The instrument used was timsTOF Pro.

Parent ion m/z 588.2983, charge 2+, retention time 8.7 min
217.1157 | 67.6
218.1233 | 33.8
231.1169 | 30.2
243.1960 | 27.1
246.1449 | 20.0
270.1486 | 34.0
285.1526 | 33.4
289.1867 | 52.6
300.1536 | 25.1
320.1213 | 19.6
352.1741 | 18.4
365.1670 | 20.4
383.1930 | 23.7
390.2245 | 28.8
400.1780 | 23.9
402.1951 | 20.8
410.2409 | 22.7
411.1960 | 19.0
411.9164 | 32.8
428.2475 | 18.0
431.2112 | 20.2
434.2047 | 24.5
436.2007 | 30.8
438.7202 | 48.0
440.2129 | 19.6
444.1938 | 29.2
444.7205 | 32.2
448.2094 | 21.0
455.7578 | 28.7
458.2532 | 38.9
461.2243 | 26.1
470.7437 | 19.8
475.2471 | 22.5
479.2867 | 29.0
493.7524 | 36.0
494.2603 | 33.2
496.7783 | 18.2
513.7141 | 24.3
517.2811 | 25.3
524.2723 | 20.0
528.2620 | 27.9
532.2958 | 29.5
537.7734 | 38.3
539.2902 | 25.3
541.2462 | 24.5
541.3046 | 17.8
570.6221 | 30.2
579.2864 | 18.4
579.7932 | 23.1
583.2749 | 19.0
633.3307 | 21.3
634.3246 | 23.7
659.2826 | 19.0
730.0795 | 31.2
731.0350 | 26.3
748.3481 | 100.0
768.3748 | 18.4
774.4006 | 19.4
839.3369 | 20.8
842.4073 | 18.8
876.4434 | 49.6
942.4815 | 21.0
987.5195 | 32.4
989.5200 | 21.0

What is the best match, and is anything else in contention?
GELKDSAADAAK, confident

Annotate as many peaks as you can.
* 289.1867 = y3
* 475.2471 = y5
* 633.3307 = y7
* 748.3481 = y8
* 876.4434 = y9
* 438.7202 = y9 2+
* 989.5200 = y10
* 300.1536 = b3
* 428.2475 = b4
* 410.2409 = b4-H2O
* 579.2864 = prec-H2O 2+
* 579.7932 = prec-NH3 2+
* 402.1951 = int. KDSA

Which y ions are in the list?
y3, y5, y7, y8, y9 and y10.